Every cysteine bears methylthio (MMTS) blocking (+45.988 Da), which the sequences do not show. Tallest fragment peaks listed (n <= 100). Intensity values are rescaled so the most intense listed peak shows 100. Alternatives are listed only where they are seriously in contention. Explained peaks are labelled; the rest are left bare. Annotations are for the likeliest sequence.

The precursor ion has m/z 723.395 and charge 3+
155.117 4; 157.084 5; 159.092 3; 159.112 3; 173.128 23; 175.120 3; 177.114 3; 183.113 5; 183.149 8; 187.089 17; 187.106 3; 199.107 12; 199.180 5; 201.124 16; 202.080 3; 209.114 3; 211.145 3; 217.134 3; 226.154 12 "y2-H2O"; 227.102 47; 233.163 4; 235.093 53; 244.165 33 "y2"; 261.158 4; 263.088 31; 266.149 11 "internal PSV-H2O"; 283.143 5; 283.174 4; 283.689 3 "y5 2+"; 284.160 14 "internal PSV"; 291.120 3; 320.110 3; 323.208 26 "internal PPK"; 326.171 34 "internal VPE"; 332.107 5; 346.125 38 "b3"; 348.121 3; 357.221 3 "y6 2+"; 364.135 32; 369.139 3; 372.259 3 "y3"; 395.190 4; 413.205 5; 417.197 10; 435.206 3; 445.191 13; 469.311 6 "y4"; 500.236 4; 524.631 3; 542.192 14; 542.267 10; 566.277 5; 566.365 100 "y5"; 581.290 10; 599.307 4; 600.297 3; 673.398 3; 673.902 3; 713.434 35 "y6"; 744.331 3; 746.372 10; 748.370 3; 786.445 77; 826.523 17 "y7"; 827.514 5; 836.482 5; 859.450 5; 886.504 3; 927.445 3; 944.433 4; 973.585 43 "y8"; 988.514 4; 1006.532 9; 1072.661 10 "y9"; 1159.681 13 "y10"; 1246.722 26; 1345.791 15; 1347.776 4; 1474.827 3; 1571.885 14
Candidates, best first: {"CPVPELLGGPSVFIFPPKPK": "99%"}
Mods: only the fixed ones | Chemical formula: C104H162N22O24S2 | Theoretical neutral mass: 2167.1574 Da | Explained intensity: 40% | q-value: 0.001 | Precursor neutral mass: 2167.163 Da

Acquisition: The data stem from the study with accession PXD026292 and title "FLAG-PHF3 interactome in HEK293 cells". Sample from Homo sapiens. Conditions of this sample: strain: HEK293T; material: cells (anti-FLAG immunoprecipitate); time: 48 h after transfection. The digest was prepared with trypsin. Fragmentation was carried out by HCD, with Q Exactive as the instrument.